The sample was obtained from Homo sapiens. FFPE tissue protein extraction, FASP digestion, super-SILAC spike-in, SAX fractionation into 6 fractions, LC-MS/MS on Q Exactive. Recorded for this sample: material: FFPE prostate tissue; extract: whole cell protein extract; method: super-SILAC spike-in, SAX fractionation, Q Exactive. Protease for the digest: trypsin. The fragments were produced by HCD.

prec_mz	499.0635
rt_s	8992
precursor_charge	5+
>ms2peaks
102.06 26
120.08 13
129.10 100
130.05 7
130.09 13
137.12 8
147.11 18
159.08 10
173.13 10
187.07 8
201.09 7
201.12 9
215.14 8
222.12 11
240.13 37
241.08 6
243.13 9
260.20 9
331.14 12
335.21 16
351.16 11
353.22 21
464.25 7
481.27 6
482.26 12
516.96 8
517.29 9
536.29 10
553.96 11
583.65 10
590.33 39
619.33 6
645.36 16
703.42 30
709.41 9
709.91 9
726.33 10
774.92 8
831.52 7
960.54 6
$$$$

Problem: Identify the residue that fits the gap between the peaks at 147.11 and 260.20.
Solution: Subtraction gives 113.09, which matches the residue mass of leucine or isoleucine (L/I) (113.08).

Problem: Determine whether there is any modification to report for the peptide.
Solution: Yes, it carries carbamidomethylation on C18.

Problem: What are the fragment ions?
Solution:
mz,ion
147.11,y1 +K
260.20,y2 +L
590.33,y5 +GC(cam)L
703.42,y6 +I
831.52,y7 +K
960.54,y8 +E
645.36,y11++ +SLE
709.41,y12++ +K
774.92,y13++ +M
516.96,y13+++
583.65,y15+++ +AE
129.10,y1-H2O
130.09,y1-NH3
536.29,y9-H2O++
240.13,b2-NH3
120.08,b2-H2O++
353.22,b3-NH3
481.27,b4-H2O
482.26,b4-NH3
726.33,b6-NH3
159.08,internal-DA-CO
173.13,internal-SL-CO
187.07,internal-DA
201.09,internal-AE
201.12,internal-SL
215.14,internal-LE-CO
243.13,internal-LE
331.14,internal-IGC(cam)
102.06,Imm-E
517.29,y13+++ M+1
709.91,y12++ M+1

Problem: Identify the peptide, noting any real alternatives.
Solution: QKLEEDAEMKSLEEKIGC(cam)LLK [0.99]

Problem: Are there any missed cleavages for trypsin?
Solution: missed=3; after K2, K10 and K15.

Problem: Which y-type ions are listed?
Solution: y1, y2, y5, y6, y7, y8, y11, y12, y13 and y15.